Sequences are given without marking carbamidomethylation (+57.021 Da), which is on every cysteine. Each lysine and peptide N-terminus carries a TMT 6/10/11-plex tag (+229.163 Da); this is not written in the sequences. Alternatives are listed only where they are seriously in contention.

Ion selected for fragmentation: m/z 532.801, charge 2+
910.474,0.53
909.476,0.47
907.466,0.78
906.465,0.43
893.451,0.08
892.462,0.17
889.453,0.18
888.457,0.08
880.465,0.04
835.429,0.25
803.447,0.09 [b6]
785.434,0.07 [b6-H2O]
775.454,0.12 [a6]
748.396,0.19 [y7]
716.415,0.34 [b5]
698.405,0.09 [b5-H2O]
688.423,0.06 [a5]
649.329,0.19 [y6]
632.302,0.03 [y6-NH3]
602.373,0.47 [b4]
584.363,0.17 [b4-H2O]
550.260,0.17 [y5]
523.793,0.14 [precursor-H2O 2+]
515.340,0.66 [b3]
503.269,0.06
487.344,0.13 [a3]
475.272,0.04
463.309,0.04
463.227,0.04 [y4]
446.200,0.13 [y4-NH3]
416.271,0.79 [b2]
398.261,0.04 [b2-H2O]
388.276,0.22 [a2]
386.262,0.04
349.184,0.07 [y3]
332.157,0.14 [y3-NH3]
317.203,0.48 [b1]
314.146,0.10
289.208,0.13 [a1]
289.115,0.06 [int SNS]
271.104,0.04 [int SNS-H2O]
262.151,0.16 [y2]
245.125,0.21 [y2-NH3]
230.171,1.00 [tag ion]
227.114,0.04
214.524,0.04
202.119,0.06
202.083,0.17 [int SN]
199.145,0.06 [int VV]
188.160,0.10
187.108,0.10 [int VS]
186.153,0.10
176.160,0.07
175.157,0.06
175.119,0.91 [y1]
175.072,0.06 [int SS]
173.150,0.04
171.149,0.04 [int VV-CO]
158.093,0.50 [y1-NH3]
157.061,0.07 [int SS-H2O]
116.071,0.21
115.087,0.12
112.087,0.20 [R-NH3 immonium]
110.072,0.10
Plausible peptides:
1. SVVSNSSR [0.99]
Modifications: only the fixed ones
Chemical formula: C40[13C]4H78N13[15N]O16
Monoisotopic mass: 1063.5825 Da
Explained intensity: 67%
Bonds covered: 7 of 7
Species: Mus musculus
Order not fixed by the main ion series: none

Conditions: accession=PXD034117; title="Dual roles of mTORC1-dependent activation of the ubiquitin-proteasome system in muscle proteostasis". The material is from Mus musculus. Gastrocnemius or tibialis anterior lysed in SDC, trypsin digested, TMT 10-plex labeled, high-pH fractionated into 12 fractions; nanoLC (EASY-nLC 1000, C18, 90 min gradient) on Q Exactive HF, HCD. Recorded for this sample: material: skeletal muscle. Digested with trypsin. Instrument of acquisition: Q Exactive HF.